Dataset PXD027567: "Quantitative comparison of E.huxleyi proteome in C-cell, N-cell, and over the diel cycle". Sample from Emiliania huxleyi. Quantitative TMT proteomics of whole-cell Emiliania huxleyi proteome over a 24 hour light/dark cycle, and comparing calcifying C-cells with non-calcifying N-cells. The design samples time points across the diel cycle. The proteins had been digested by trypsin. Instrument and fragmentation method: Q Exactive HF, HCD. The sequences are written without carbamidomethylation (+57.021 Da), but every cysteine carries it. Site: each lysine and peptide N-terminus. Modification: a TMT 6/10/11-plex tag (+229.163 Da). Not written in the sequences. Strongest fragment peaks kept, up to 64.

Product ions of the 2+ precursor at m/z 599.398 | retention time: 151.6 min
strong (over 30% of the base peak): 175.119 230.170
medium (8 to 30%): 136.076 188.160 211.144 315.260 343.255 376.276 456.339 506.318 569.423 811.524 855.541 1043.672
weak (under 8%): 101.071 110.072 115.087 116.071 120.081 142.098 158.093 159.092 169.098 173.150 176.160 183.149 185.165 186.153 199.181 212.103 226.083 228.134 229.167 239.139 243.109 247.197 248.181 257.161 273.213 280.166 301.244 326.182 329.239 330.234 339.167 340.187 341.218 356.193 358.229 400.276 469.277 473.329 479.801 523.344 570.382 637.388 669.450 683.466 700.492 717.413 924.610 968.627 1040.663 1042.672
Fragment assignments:
  101.071 immonium Q
  158.093 y1-17
  175.119 y1
  230.170 tag ion
  257.161 y2-17
  315.260 a1
  341.218 internal IIN
  343.255 b1
  356.193 internal INQ
  456.339 b2
  469.277 internal IINQ
  569.423 b3
  683.466 b4
  811.524 b5
  855.541 y7
  924.610 b6
Shortlist:
1. IIINQIVR: 99%
Calculated mass: 1196.7808 Da
Intensity explained: 53%
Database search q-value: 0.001
Source protein: DNA-directed RNA polymerase subunit beta (rpoB, Q4G3A7)
Observed mass: 1196.781 Da
Residues the ladder does not order: none